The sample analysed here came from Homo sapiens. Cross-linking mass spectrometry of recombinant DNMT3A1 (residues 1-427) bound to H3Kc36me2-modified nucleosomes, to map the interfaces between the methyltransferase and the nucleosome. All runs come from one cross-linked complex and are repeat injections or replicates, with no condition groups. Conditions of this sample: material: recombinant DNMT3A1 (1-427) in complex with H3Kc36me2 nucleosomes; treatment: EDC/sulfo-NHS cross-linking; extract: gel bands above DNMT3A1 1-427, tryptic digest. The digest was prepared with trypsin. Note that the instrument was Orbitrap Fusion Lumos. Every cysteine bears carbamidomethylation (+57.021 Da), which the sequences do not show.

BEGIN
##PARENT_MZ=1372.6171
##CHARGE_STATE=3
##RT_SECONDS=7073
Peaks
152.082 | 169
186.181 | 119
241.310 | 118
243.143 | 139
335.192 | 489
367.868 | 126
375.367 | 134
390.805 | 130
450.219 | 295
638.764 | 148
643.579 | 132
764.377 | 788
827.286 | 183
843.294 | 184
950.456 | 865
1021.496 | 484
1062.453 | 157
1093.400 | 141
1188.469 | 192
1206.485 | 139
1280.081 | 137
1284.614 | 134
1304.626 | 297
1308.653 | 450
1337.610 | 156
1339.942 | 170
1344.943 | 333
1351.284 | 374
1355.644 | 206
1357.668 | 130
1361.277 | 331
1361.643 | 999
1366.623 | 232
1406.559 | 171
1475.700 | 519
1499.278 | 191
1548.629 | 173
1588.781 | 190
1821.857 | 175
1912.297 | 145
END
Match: unassigned